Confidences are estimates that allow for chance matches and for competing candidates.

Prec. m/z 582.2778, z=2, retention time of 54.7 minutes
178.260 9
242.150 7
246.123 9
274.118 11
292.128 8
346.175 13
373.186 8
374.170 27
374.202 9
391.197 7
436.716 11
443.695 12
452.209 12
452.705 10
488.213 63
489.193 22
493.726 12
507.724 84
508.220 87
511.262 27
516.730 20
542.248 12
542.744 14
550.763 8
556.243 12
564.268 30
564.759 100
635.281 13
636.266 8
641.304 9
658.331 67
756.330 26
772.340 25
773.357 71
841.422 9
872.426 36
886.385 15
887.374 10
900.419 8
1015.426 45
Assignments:
242.15	y2-H2O
274.12	b2-H2O
292.13	b2
373.19	b3-H2O
374.17	b3-NH3
374.20	y3
391.20	b3
436.72	y7++
443.70	b7-H2O++
452.71	b7++
488.21	b4-H2O
489.19	b4-NH3
507.72	b8-H2O++
508.22	b8-NH3++
511.26	y4
516.73	b8++
635.28	b5-H2O
636.27	b5-NH3
641.30	y5-NH3
658.33	y5
756.33	y6-NH3
772.34	b6-H2O
773.36	y6
872.43	y7
886.39	b7-H2O
887.37	b7-NH3
1015.43	b8-NH3
Ranking:
- QYVDFHNQL	very strong, 99%
Monoisotopic mass: 1162.5407 Da; Precursor error: +0.3 ppm; Intensity explained: 75%; From protein: DNA excision repair protein ERCC-5 (ERCC5, P28715); Species: Homo sapiens; Residues whose order the peaks leave open: Q1-Y2

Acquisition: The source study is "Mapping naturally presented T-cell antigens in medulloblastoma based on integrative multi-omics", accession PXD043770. Species of origin: Homo sapiens. The peptides went into the measurement without being digested by a protease. Tandem mass spectra were obtained on Orbitrap Fusion Lumos by means of CID fragmentation.